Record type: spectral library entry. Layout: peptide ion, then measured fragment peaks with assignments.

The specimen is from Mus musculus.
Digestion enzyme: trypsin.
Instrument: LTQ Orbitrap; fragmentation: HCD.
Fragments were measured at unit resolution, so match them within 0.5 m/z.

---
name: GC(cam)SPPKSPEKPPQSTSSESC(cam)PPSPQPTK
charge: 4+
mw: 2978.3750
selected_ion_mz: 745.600
peakList:
  147.1: 7  # y1
  185.2: 7
  199.1: 7
  214.1: 10
  218.1: 9  # b2
  226.3: 9
  282.1: 7
  286.0: 6
  305.1: 7  # b3
  323.2: 18
  345.2: 20  # y3
  377.8: 6  # y7++
  410.2: 7
  426.3: 73  # y8++
  426.8: 40
  427.4: 15
  497.4: 6
  506.3: 6  # y9++
  507.3: 11
  570.3: 19  # y5
  649.5: 6
  657.3: 17  # y6
  658.4: 7  # y6 13C
  685.3: 7
  702.2: 7
  714.3: 9  # b7
  716.2: 6
  728.4: 6
  736.3: 11
  736.8: 8
  737.3: 12
  737.7: 7
  754.4: 51  # y7
  755.4: 17  # y7 13C
  756.4: 7
  789.4: 6
  833.4: 12  # b16++ or y8-H2O
  834.1: 9
  834.5: 9
  851.6: 100  # y8
  852.5: 51  # y8 13C
  853.5: 8
  867.6: 6
  868.0: 12  # b17-H2O++
  868.4: 8
  876.9: 10  # b17++
  877.5: 8
  913.0: 8
  913.5: 6
  940.4: 6  # b9
  941.4: 9  # b18++
  941.9: 9
  942.5: 12
  976.0: 15  # b19-H2O++
  976.5: 10
  976.8: 13
  985.1: 9  # b19++
  985.5: 11
  986.0: 6
  1011.5: 7  # y9
  1056.9: 6
  1065.1: 7  # b20++
  1065.6: 9
  1068.5: 7  # b10
Est. probability: 99%